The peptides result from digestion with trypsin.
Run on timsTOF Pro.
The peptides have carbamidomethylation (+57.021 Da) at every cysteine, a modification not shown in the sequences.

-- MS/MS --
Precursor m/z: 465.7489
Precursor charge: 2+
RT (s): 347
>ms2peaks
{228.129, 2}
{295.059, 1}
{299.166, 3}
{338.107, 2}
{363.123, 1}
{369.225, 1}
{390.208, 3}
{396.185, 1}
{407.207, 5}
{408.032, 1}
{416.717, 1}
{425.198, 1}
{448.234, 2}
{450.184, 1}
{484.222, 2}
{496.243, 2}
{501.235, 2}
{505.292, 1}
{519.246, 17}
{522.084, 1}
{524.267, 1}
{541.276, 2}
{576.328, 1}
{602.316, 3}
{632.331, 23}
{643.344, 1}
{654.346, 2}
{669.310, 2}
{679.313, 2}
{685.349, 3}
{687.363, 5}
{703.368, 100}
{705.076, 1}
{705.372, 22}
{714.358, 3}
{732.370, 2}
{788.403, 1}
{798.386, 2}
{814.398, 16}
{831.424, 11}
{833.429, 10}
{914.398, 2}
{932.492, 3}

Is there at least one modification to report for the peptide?
No, none.

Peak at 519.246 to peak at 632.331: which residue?
The gap amounts to 113.085; the matching residue is leucine or isoleucine (L/I) at residue mass 113.084.

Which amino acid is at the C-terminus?
R = arginine.

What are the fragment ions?
390.21	y3 +QSR
519.25	y4 +E
632.33	y5 +L
703.37	y6 +A
831.42	y7 +Q
228.13	b2 +VQ
299.17	b3 +A
501.24	y4-H2O
685.35	y6-H2O
814.40	y7-NH3
407.21	y7-H2O++
524.27	b5-NH3

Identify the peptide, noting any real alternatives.
VQALEQSR
P(correct): 99%
Could also be: none close

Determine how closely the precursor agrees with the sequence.
Computed m/z 465.7538, giving -10.5 ppm error.